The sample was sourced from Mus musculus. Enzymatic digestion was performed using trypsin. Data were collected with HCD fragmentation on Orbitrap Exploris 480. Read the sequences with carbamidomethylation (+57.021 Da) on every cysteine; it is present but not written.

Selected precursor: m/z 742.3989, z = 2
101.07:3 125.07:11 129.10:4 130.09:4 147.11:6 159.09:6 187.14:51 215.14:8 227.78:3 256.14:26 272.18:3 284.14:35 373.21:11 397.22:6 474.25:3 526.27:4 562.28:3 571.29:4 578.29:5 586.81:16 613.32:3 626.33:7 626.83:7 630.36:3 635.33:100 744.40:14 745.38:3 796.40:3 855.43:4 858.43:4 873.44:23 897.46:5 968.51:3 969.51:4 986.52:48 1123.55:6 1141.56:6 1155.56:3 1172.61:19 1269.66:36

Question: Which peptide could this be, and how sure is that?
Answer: TIPWLENRTPEK (near certain, 99%)

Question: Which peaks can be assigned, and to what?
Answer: y1-H2O 129.10, y1-NH3 130.09, y1 147.11, W immonium 159.09, a2 187.14, b2 215.14, internal PW-CO 256.14, internal PW 284.14, y3 373.21, internal IPW 397.22, y4 474.25, internal PWLE 526.27, y9-NH3++ 578.29, y9++ 586.81, y10-H2O++ 626.33, y10-H2O++ iso1 626.83, y5 630.36, y10++ 635.33, y6 744.40, internal PWLENR 796.40, y7-H2O 855.43, y7 873.44, y8-H2O 968.51, y8-NH3 969.51, y8 986.52, y9 1172.61, y10 1269.66

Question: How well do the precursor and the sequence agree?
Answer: +0.1 ppm, based on a calculated m/z of 742.3988.

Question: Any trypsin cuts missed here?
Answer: 1; cleavage was missed after R8.

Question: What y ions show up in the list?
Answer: y1, y3, y4, y5, y6, y7, y8, y9 and y10.

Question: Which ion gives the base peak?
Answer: Ion y10++ is the peak at m/z 635.33: the last 10 residues (PWLENRTPEK), charge 2+.